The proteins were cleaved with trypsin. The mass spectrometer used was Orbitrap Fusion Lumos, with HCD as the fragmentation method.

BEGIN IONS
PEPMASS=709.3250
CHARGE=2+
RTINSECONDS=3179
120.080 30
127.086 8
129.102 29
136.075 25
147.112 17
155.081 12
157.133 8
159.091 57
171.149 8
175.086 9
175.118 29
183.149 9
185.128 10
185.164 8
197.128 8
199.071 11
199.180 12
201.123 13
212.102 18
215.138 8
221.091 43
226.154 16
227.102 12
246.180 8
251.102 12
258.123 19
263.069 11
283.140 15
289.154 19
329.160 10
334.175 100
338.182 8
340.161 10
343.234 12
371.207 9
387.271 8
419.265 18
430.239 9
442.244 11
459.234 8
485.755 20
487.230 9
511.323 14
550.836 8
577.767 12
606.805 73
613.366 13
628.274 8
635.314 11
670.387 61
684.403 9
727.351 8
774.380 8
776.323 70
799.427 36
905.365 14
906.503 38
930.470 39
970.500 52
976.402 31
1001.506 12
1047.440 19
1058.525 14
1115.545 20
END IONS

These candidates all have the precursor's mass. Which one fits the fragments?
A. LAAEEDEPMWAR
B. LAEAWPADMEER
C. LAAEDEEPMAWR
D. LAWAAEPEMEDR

D, sequence LAWAAEPEMEDR. Number of matched b and y ions: 2 for A, 2 for B, 2 for C and 8 for D.

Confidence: high
Peak identities: 175.118 is y1, 776.323 is y6, 905.365 is y7, 976.402 is y8, 1047.440 is y9, 185.128 is b2, 371.207 is b3, 442.244 is b4, 157.133 is a2, 159.091 is Imm-W